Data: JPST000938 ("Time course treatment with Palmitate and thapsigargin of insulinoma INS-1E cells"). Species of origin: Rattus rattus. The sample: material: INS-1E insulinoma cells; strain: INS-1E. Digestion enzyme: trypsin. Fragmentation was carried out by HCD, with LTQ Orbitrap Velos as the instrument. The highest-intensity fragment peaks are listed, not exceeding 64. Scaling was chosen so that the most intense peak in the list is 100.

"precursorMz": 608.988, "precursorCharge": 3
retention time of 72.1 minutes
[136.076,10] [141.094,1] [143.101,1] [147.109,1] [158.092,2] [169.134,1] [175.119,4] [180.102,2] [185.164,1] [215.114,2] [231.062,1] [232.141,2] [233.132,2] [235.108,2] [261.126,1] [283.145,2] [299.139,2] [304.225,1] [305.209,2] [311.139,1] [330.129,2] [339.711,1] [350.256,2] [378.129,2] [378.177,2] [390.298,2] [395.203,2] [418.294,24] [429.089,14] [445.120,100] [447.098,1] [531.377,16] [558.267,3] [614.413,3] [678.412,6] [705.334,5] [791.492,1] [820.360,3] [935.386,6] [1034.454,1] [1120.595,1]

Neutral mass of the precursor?
Taking the proton mass 1.00728 off the m/z and then multiplying by 3 gives 1823.942 Da.

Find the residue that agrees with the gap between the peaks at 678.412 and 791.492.
The peaks are 113.080 apart, matching leucine or isoleucine (L/I) with residue mass 113.084.

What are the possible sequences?
(+304.21)-LIM(+15.99)LVDDFYYGR
Posterior probability: 99%
Also possible: none found

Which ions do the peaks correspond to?
- 175.12: y_1
- 232.14: y_2
- 395.20: y_3
- 558.27: y_4
- 705.33: y_5
- 820.36: y_6
- 935.39: y_7
- 1034.45: y_8
- 418.29: b_1
- 531.38: b_2
- 678.41: b_3
- 791.49: b_4
- 158.09: y_1-NH3
- 215.11: y_2-NH3
- 378.18: y_3-NH3
- 614.41: b_3-CH4SO
- 390.30: a_1
- 330.13: VDD internal
- 378.13: DDF internal
- 136.08: imm Y
- 305.21: intact tag

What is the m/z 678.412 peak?
The signal at m/z 678.412 is annotated b_3: the first 3 residues (LIM), charge 1+.

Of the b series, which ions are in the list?
b1, b2, b3 and b4.

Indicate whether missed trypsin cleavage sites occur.
No, none.